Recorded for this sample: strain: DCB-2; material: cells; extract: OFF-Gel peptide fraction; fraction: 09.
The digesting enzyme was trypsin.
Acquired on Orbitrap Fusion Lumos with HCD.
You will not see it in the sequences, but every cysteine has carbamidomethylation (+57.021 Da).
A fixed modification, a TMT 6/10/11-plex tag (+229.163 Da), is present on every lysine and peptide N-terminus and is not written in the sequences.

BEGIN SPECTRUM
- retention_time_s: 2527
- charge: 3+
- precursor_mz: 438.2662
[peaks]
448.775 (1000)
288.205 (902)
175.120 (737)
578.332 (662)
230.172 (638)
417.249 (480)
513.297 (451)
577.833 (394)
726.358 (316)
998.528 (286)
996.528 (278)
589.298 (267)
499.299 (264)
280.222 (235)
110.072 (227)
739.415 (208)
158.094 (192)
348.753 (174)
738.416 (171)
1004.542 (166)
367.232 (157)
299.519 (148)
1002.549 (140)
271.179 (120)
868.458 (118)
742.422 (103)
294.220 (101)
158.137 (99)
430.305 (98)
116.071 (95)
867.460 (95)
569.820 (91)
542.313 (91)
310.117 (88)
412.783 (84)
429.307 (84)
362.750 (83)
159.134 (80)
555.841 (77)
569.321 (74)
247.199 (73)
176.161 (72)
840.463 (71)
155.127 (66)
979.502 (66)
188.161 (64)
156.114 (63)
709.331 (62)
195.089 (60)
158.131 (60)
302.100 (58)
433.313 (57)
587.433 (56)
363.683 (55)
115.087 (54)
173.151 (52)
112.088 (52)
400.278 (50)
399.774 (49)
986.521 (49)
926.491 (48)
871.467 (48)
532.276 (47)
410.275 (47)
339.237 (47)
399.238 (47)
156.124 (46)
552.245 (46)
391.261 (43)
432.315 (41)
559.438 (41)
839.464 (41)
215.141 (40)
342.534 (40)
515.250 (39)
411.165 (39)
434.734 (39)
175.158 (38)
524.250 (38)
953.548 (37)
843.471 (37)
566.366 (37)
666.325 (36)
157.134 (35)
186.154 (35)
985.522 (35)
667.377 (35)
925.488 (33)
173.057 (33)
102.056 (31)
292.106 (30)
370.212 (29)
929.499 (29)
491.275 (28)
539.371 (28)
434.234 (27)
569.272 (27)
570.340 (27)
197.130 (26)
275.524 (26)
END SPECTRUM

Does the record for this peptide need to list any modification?
No, nothing to report.

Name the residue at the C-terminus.
R = arginine.

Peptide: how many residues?
7 residues in total.

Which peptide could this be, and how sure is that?
KHGDELR, probability 0.99

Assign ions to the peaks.
102.056 (imm(E)) | 110.072 (imm(H)) | 112.088 (imm(R-17)) | 158.094 (y1-17) | 173.057 (int. GD) | 175.120 (y1) | 195.089 (int. HG) | 230.172 (intact tag) | 271.179 (y2-17) | 288.205 (y2) | 294.220 (b1^2+) | 302.100 (int. GDE) | 310.117 (int. HGD) | 362.750 (b2^2+) | 363.683 (y6^2+) | 391.261 (b3^2+) | 399.238 (y3-18) | 417.249 (y3) | 448.775 (b4^2+) | 513.297 (b5^2+) | 515.250 (y4-17) | 532.276 (y4) | 559.438 (a1) | 587.433 (b1) | 589.298 (y5) | 709.331 (y6-17) | 726.358 (y6)

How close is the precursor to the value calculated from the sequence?
The calculated m/z comes out at 438.2628, for an error of +7.8 ppm.

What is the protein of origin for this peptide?
RNA binding S1 domain protein (Dhaf_2903, B8FYK3), residues 270 to 276.

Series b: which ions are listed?
b1, b2, b3, b4 and b5.

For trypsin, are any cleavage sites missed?
Missed after K1; count 1.